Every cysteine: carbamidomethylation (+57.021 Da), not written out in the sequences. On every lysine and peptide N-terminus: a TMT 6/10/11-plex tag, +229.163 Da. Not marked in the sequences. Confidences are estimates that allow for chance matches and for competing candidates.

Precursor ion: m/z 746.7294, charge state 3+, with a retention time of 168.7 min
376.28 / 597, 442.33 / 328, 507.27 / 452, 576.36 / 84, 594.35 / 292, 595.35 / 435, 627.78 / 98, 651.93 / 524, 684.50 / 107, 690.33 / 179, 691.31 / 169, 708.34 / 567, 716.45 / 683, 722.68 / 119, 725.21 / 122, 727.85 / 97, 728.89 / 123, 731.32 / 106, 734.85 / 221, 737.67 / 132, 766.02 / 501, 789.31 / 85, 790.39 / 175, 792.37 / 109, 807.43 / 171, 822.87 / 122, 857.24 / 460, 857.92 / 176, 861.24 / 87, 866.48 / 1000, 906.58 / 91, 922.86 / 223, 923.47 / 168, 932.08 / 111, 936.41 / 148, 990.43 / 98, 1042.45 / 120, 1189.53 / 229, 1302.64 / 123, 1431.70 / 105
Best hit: VLPSEGDDFLEVNSMK (prob. 0.99)
Modifications: only the fixed ones | Chemical formula: C93[13C]8H162N20[15N]2O32S | Intensity explained: 75% | Cleavages seen: 9 of 15 | Source protein: Microtubule cross-linking factor 2 (MTCL2, O94964) | Neutral mass: 2237.166 Da
Peak labels: y1 at 376.28; b2 at 442.33; y2 at 507.27; y3-H2O at 576.36; y3 at 594.35; b9++ at 595.35; b10++ at 651.93; y4-H2O at 690.33; y4 at 708.34; b11++ at 716.45; b12++ at 766.02; y5-NH3 at 790.39; y5 at 807.43; b13++ at 822.87; b14-H2O++ or b14-NH3++ at 857.92; b14++ at 866.48; b15-H2O++ at 922.86; b15++ at 932.08; y6 at 936.41; b8 at 1042.45; b9 at 1189.53; b10 at 1302.64; b11 at 1431.70

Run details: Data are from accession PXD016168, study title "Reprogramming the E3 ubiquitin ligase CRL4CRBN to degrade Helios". In terms of species, the sample is from Homo sapiens. Recorded for this sample: run type: fraction series; strain: Jurkat; material: cells; health: T-cell acute lymphoblastic leukemia cell line; time: 4 hours; tmt channels: vehicle (DMSO) x3, ALV1 1 µM, ALV2 1 µM; fraction: 2. Protein digestion was performed with trypsin. Fragment spectra were generated by CID and measured on Orbitrap Fusion Lumos. Fragments were measured at unit resolution, so match them within 0.5 m/z.